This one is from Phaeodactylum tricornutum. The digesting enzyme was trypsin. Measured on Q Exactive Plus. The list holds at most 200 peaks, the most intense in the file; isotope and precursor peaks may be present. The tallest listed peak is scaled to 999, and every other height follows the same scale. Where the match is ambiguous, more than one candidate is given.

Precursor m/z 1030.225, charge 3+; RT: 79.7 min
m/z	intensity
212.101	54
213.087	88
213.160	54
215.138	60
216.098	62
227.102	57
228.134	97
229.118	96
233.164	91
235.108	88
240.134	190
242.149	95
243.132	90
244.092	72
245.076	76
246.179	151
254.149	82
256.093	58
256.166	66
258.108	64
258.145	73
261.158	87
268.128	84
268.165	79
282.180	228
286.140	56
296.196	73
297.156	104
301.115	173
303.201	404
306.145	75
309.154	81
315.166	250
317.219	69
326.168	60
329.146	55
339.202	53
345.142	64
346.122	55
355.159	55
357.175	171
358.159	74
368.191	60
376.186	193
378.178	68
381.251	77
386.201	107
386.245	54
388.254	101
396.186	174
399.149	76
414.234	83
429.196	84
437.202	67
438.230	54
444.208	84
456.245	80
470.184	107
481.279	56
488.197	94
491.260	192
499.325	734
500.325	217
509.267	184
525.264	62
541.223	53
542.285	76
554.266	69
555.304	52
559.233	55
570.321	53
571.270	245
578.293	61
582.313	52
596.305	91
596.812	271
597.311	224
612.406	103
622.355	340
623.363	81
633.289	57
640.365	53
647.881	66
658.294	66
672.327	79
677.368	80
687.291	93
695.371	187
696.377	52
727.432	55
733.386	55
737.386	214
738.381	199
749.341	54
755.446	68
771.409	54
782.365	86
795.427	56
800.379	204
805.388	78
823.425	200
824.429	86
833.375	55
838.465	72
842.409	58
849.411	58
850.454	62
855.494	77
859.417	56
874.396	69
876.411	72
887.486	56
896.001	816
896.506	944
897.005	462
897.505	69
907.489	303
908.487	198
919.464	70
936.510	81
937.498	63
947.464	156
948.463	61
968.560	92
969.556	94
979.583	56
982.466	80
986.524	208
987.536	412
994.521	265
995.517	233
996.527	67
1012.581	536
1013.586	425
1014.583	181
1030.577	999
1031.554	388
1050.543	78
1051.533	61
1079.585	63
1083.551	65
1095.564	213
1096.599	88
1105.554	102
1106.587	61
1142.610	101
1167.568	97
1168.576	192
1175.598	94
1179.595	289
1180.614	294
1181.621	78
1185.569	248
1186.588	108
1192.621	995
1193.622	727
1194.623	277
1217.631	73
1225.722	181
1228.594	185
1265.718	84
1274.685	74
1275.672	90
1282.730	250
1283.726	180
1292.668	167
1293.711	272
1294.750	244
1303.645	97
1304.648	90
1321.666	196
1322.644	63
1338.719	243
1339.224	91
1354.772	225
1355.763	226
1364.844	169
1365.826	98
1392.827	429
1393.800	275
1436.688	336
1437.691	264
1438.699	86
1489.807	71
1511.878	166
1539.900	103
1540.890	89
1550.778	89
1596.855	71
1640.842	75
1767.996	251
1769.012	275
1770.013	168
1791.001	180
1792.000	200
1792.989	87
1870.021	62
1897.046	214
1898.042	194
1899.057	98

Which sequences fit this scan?
  ASVGVELVTRPALVFLDEPTSGLDSFAAVK (prob. 0.99)

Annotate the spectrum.
y_12+ at 1192.62 | y_12+ M+1 at 1193.62 | b_10+ at 1012.58 | b_14+ at 1392.83 | b_10+ M+1 at 1013.59 | y_6+ at 622.36 | y_14+ at 1436.69 | y_9+ at 907.49 | y_12+ M+2 at 1194.62 | b_17+ M+1 at 1769.01 | y_12++ at 596.81 | y_10+ at 994.52 | y_14+ M+1 at 1437.69 | b_17+ at 1768.00 | b_4+ at 315.17 | PTSGLD internal at 571.27 | y_10+ M+1 at 995.52 | PAL internal at 282.18 | y_12++ M+1 at 597.31 | b_18+ at 1897.05 | y_7+ at 737.39 | y_11+ at 1095.56 | y_9+ M+1 at 908.49 | y_13+ at 1321.67 | b_18+ M+1 at 1898.04 | FLD internal at 376.19 | b_3-H2O+ at 240.13 | b_10+ M+2 at 1014.58 | b_17+ M+2 at 1770.01 | y_2+ at 246.18 | b_4-H2O+ at 297.16 | b_15+ at 1539.90 | y_4+ at 388.25 | b_18+ M+2 at 1899.06 | y_13-H2O+ at 1303.65 | AAV internal at 242.15 | y_12-NH3+ at 1175.60 | y_13-H2O+ M+1 at 1304.65 | b_15+ M+1 at 1540.89 | y_14+ M+2 at 1438.70 | GVE-H2O internal at 268.13 | b_5+ at 414.23 | y_6+ M+1 at 623.36 | PTSGL internal at 456.25 | y_5++ at 268.17 | PALV internal at 381.25 | SFA internal at 306.15 | LDE internal at 358.16 | b_3+ at 258.15 | b_9-H2O+ at 838.47 | y_3+ at 317.22 | y_10+ M+2 at 996.53 | VGV internal at 256.17 | b_6-H2O+ at 525.26 | GVE internal at 286.14

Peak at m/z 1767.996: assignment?
The ion b_17+ gives the peak at m/z 1767.996; it corresponds to the first 17 residues (ASVGVELVTRPALVFLD), charge 1+.

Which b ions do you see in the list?
b3, b4, b5, b10, b14, b15, b17 and b18.

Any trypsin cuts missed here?
No.

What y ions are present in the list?
y2, y3, y4, y5, y6, y7, y9, y10, y11, y12, y13 and y14.